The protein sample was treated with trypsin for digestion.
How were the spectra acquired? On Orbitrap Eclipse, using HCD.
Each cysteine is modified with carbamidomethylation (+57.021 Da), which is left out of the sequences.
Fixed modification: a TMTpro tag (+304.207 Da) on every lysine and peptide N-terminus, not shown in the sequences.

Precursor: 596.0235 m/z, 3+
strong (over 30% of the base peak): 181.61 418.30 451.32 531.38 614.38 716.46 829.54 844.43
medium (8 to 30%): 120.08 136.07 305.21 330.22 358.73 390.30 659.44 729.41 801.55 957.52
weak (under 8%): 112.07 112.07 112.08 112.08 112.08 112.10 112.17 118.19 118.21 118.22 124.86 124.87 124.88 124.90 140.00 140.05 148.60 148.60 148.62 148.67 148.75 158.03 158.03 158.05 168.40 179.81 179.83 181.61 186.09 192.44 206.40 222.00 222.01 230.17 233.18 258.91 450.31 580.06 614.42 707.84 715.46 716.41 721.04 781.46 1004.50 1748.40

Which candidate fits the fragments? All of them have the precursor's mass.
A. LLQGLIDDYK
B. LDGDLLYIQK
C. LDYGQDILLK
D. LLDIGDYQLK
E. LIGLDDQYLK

A
Compare the matched b and y ions: 10 for A, 2 for B, 2 for C, 3 for D and 3 for E.

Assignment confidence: very strong
Fragment ions: 136.07 [immonium Y] | 186.09 [QG internal] | 305.21 [whole tag] | 390.30 [a1] | 418.30 [b1] | 451.32 [y1] | 531.38 [b2] | 614.38 [y2] | 659.44 [b3] | 716.46 [b4] | 729.41 [y3] | 801.55 [a5] | 829.54 [b5] | 844.43 [y4] | 957.52 [y5]